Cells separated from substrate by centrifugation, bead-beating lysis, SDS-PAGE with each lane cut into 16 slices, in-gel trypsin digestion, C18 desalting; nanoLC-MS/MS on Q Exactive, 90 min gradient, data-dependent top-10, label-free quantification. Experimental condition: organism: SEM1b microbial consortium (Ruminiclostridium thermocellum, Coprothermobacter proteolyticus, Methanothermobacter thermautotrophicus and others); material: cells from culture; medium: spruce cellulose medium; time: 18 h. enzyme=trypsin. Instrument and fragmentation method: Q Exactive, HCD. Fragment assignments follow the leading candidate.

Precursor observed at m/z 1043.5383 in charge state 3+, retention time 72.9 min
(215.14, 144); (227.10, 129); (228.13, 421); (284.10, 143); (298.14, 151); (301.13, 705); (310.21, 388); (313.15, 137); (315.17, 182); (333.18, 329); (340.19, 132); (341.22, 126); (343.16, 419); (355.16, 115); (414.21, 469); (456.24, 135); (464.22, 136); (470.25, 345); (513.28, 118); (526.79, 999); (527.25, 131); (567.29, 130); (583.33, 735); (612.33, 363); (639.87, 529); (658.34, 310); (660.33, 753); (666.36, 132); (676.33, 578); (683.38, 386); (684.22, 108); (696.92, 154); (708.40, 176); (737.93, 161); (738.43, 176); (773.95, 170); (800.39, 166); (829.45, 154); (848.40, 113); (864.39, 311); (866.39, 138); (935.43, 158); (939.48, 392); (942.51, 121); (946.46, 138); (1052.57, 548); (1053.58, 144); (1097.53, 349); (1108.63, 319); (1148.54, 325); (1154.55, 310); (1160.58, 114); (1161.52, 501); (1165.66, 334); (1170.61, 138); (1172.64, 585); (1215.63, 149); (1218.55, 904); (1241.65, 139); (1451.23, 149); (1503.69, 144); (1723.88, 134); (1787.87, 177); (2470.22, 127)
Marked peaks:
y3	333.18
y4	464.22
y6	660.33
y8	864.39
y9	935.43
y11	1161.52
y12	1218.55
y15	1503.69
b2	301.13
b3	414.21
b4	513.28
b6	683.38
b11	1170.61
b12	1241.65
y3-H2O	315.17
y8-CH4SO	800.39
y11-CH4SO	1097.53
y12-CH4SO	1154.55
b2-NH3	284.10
b5-NH3	567.29
b6-NH3	666.36
internal GLG	228.13
internal PEA	298.14
internal AVLG	341.22
internal GLGD	343.16
internal GPEA	355.16
Candidates:
#1 WNLVAVITDGTAVLGLGDIGPEAGM(+15.99)PVMEGK picked at isotope +2 - leaning, 80%
Precursor neutral mass: 3127.593 Da (M+2 peak)